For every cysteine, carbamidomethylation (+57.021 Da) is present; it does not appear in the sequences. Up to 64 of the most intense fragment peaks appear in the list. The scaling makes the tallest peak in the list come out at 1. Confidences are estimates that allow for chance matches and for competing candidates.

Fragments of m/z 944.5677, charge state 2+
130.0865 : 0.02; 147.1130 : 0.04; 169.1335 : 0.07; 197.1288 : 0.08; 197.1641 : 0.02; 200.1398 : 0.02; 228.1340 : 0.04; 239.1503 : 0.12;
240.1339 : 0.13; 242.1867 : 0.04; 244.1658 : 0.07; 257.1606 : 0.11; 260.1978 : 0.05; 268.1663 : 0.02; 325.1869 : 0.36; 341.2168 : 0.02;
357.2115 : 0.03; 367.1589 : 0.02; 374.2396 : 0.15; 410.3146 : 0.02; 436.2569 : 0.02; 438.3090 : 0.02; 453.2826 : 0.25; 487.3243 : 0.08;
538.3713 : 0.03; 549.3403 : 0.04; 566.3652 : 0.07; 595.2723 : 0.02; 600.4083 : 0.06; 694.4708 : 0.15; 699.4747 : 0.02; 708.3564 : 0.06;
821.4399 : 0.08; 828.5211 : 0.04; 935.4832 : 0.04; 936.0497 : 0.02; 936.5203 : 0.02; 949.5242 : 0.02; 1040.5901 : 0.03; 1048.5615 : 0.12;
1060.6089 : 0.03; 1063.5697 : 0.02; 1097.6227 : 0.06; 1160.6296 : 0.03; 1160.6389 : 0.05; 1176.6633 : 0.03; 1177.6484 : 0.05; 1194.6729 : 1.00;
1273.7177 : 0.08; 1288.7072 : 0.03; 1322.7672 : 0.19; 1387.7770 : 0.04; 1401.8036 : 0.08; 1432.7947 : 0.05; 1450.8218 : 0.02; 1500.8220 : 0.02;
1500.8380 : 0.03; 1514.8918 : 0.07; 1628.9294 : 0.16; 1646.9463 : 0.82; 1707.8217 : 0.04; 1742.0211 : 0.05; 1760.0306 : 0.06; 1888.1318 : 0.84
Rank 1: KIPVQKPGPDEVLINIK
How sure: 99%
Modified residues: none
Precursor mass error: +0.8 ppm
Intensity explained: 81%
Backbone bonds with an ion: 14 of 16
Order not shown by the fragments: P3-V4, P9-D10
Annotation:
mz,ion
130.0865,y1-17
147.1130,y1
169.1335,internal PV-28
197.1288,internal PV
200.1398,internal VQ-28
228.1340,internal VQ
242.1867,b2
257.1606,internal QK
260.1978,y2
325.1869,internal PVQ
341.2168,internal LIN
357.2115,y3-17
367.1589,internal PGPD
374.2396,y3
410.3146,a4
438.3090,b4
453.2826,internal PVQK
487.3243,y4
538.3713,a5
549.3403,b5-17
566.3652,b5
595.2723,internal PGPDEV
600.4083,y5
699.4747,y6
828.5211,y7
936.0497,precursor-17^2+
1040.5901,y9
1060.6089,b10
1097.6227,y10
1176.6633,y11-18
1177.6484,y11-17
1194.6729,y11
1322.7672,y12
1401.8036,b13
1450.8218,y13
1514.8918,b14
1628.9294,b15
1646.9463,y15
1742.0211,b16
1760.0306,y16
1888.1318,precursor

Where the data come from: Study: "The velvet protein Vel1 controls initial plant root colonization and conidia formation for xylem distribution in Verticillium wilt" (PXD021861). Species of origin: Verticillium dahliae JR2. Experimental condition: strain: JR2; material: mycelium; medium: potato dextrose medium; time: 72 h growth; extract: GFP-Trap affinity pull-down. Digested with trypsin. Measurements were performed with Q Exactive HF as the instrument. Fragment peaks have been charge-reduced to 1+ wherever their charge could be determined.